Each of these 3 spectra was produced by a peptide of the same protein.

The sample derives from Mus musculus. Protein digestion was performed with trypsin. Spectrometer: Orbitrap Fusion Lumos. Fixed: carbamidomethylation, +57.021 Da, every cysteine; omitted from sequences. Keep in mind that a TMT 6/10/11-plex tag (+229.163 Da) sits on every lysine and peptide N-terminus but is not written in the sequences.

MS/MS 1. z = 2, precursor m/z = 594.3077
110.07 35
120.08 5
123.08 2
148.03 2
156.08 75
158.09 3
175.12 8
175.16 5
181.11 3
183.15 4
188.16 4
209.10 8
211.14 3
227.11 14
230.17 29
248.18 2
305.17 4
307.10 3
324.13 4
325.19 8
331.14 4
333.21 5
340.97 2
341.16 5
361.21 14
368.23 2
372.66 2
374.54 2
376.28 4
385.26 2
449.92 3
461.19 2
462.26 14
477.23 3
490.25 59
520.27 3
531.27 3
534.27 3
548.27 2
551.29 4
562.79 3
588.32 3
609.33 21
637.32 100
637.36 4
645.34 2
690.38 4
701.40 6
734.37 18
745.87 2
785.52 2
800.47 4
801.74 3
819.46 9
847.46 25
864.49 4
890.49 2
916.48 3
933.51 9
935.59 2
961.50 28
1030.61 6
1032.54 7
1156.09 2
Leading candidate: MEFPLNAH, 0.99
Peak assignments:
  156.08 y1
  227.11 y2
  341.16 y3
  551.29 y5
  361.21 b1
  490.25 b2
  637.32 b3
  734.37 b4
  847.46 b5
  961.50 b6
  1032.54 b7
  209.10 y2-H2O
  324.13 y3-NH3
  534.27 y5-NH3
  333.21 a1
  462.26 a2
  609.33 a3
  819.46 a5
  933.51 a6
  183.15 internal PL-CO
  211.14 internal PL
  325.19 internal PLN
  110.07 imm(H)
  120.08 imm(F)
  230.17 tag ion

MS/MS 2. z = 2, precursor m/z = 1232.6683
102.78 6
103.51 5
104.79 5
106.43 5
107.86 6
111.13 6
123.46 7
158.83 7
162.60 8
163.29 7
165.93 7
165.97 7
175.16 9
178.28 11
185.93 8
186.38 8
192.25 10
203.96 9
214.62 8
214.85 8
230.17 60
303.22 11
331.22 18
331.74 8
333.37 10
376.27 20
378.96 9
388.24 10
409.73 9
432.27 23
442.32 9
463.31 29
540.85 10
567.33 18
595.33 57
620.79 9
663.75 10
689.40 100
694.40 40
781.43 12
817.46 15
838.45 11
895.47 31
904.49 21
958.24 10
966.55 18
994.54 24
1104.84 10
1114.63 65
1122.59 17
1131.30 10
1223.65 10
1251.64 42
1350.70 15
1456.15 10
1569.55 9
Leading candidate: TTYVSGGVQEVPLSQPESK, 0.99
Peak assignments:
  376.27 y1
  463.31 y2
  689.40 y4
  817.46 y5
  904.49 y6
  1114.63 y8
  331.22 b1
  432.27 b2
  595.33 b3
  694.40 b4
  781.43 b5
  838.45 b6
  895.47 b7
  994.54 b8
  1122.59 b9
  1251.64 b10
  1350.70 b11
  303.22 a1
  567.33 a3
  966.55 a8
  1223.65 precursor-H2O++
  230.17 tag ion

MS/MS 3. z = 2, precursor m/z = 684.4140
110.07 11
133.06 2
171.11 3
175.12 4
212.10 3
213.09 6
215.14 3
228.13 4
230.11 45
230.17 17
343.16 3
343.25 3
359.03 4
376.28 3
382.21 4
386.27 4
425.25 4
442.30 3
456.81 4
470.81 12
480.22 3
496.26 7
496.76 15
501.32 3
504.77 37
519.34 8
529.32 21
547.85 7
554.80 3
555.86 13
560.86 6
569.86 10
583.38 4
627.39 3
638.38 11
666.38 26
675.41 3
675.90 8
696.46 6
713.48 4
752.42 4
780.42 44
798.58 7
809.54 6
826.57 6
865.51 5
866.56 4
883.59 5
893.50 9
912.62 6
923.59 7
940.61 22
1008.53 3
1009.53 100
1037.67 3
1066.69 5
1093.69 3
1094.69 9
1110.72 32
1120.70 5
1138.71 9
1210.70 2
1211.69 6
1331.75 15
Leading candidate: RLTLLGGPTPN, 0.99
Peak assignments:
  133.06 y1
  230.11 y2
  386.27 b1
  713.48 b4
  826.57 b5
  883.59 b6
  442.30 b6++
  940.61 b7
  470.81 b7++
  1037.67 b8
  519.34 b8++
  1138.71 b9
  569.86 b9++
  212.10 y2-H2O
  213.09 y2-NH3
  583.38 b3-NH3
  696.46 b4-NH3
  809.54 b5-NH3
  866.56 b6-NH3
  923.59 b7-NH3
  1120.70 b9-H2O
  560.86 b9-H2O++
  798.58 a5
  912.62 a7
  1110.72 a9
  675.41 precursor-H2O++
  675.90 precursor-NH3++
  228.13 internal LGG
  230.17 tag ion

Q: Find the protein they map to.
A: Collagen alpha-3(VI) chain (Col6a3, E9PWQ3).